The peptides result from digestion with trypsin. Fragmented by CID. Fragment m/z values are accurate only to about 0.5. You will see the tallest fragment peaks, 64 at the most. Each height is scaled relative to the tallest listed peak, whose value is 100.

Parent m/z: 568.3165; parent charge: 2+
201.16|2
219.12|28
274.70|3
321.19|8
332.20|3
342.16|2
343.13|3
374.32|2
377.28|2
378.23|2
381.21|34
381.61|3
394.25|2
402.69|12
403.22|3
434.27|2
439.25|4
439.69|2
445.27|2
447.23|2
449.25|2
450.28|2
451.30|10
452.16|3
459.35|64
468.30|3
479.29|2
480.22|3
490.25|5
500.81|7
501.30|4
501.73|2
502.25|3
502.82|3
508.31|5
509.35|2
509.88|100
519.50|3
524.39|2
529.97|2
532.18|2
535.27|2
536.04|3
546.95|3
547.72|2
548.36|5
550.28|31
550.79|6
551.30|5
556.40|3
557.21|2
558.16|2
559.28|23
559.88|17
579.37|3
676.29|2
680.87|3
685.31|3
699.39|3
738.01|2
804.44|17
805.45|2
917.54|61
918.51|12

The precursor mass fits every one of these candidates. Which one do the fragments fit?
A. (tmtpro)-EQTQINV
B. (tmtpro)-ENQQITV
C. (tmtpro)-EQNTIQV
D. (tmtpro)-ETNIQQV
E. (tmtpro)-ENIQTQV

Final answer: B, (tmtpro)-ENQQITV. The b and y ion matches total 1 for A, 7 for B, 2 for C, 3 for D and 2 for E.

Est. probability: 98%
Assignments: y2+ at 219.12 | y3+ at 332.20 | b1+ at 434.27 | b2+ at 548.36 | parent-H2O++ at 559.28 | b4+ at 804.44 | b4+ M+1 at 805.45 | b5+ at 917.54 | b5+ M+1 at 918.51